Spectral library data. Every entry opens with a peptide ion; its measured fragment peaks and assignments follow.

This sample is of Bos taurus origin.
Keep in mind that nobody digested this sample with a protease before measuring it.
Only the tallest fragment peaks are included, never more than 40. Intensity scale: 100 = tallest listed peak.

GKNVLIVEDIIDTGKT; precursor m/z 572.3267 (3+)
* 120.0650=6.0 y1+
* 129.1020=28.5
* 136.0755=5.7
* 147.1011=8.4
* 186.1235=19.2 b2+
* 201.1229=17.5 int(VE-CO)
* 229.1178=14.9 int(VE)
* 245.0762=6.1 int(ED)
* 287.1702=6.4 y3-H2O+
* 305.1812=9.4 y3+
* 317.6740=5.7 y6++
* 344.1445=11.5 int(VED)
* 399.2330=11.0 b4+
* 406.2284=27.4 y4+
* 457.2298=8.3 int(IVED)
* 503.2446=5.9 y5-H2O+
* 512.3175=33.2 b5+
* 521.2551=68.2 y5+
* 556.7783=5.7
* 559.2364=6.5
* 565.9695=6.9
* 597.4059=7.2 a6+
* 606.3508=7.1
* 612.5231=7.0
* 612.6624=9.7
* 616.3286=5.8 y6-H2O+
* 625.4016=71.5 b6+
* 630.2454=6.2
* 634.3386=100.0 y6+
* 659.9629=6.5
* 724.4708=31.9 b7+
* 744.9255=5.9
* 747.4219=14.0 y7+
* 862.4489=51.8 y8+
* 968.5378=94.4 b9+
* 973.4832=8.5 y9-H2O+
* 991.4929=56.1 y9+
* 1081.6237=30.8 b10+
* 1090.5562=18.5 y10+
* 1420.3184=10.0
ID confidence: 0.99

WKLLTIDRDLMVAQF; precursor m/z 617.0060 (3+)
* 101.0705=7.3 imm(Q)
* 120.0800=35.1 imm(F)
* 129.1014=19.7
* 136.0750=4.7
* 159.0910=10.4 imm(W)
* 166.0858=37.7 y1+
* 200.1019=9.0 int(AQ)
* 231.1116=6.3
* 276.1333=13.1 y2-H2O+
* 277.1170=17.5 y2-NH3+
* 298.1542=12.0 b2-NH3+
* 315.1800=9.2 b2+
* 348.1536=5.0 y3-NH3+
* 428.2626=5.4 b3+
* 613.8646=4.3
* 705.5040=4.2
* 743.9167=4.3
* 751.6281=4.4
* 864.5729=4.9
* 871.5071=4.1
* 944.4910=4.9
* 958.5007=4.0
* 1019.9696=4.7
* 1020.1824=4.6
* 1020.3257=4.7
* 1025.3381=4.9
* 1032.5372=4.1
* 1071.5737=8.0
* 1170.6562=4.7
* 1241.6855=8.1
* 1254.7235=27.5 b10+
* 1256.6680=3.9
* 1309.7510=26.3
* 1368.7340=11.1 b11-NH3+
* 1385.7521=100.0 b11+
* 1456.8282=17.0 a12+
* 1484.8236=79.6 b12+
* 1555.8524=31.0 b13+
* 1683.9105=11.6 b14+
* 1686.4861=6.6
ID confidence: 0.98